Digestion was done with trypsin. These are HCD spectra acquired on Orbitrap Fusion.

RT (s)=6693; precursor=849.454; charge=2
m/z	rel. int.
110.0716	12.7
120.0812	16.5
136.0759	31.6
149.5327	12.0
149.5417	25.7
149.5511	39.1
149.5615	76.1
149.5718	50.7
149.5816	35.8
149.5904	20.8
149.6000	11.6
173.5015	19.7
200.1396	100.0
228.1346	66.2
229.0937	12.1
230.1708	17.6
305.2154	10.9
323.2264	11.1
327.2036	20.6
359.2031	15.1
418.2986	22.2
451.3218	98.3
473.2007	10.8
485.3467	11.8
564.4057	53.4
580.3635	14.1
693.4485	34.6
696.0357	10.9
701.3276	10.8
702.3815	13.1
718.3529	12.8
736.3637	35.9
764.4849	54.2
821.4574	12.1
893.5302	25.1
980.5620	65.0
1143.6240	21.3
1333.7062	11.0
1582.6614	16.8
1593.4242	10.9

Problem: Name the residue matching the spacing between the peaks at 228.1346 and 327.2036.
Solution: The step is 99.0690; valine (V) has residue mass 99.0684 and matches it.

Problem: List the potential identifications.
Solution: NIVNNYSEAEIK[TMTpro]
Estimated confidence: high

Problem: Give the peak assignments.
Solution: 136.0759 [imm. Y]; 200.1396 [a2]; 228.1346 [b2]; 229.0937 [NN internal]; 305.2154 [cleaved tag]; 327.2036 [b3]; 451.3218 [y1]; 564.4057 [y2]; 693.4485 [y3]; 701.3276 [b6-NH3]; 718.3529 [b6]; 764.4849 [y4]; 893.5302 [y5]; 980.5620 [y6]; 1143.6240 [y7]

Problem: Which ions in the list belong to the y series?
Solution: y1, y2, y3, y4, y5, y6 and y7.

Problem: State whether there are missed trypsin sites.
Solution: No site was missed.